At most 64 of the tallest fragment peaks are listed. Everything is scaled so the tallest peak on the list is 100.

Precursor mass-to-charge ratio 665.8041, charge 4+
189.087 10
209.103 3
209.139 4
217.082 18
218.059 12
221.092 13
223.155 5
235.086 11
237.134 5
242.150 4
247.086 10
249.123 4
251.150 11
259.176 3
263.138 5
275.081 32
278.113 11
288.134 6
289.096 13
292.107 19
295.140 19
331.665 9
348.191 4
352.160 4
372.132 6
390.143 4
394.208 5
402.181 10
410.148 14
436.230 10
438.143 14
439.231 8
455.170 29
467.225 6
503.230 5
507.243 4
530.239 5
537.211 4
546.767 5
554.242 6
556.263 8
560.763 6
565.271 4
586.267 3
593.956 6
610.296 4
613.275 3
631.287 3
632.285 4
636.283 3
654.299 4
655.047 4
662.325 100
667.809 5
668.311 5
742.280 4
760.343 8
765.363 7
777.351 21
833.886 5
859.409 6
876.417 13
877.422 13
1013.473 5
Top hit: GTFAHLSELHC(cam)DKLHVDPENFR plus a calcium ion in place of two protons (+37.947 Da), site not determined
Confidence: about even
Peaks accounted for:
436.230  y3
565.271  y4
662.325  y5
331.665  y5++
777.351  y6
876.417  y7
1013.473  y8
507.243  y8++
765.363  y12++
833.886  y13++
556.263  y13+++
593.956  y14+++
288.134  b3-H2O
352.160  internal HVD
877.422  y7 iso1

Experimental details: Sample: Rattus norvegicus. The study asks whether inhaled delta-9-tetrahydrocannabinol (THC) changes the protein cargo of extracellular vesicles circulating in rat cerebrospinal fluid. Male and female rats received acute (single 1 h session) or chronic (14 days) aerosolized THC or vehicle; CSF from 3 rats of the same sex and treatment was pooled per sample and EVs were analysed by label-free proteomics. Conditions of this sample: strain: Wistar; material: cerebrospinal fluid extracellular vesicles; extract: size-exclusion EV isolation, RIPA lysis, tryptic digest. Protease for the digest: trypsin. MS/MS acquired on Q Exactive HF-X.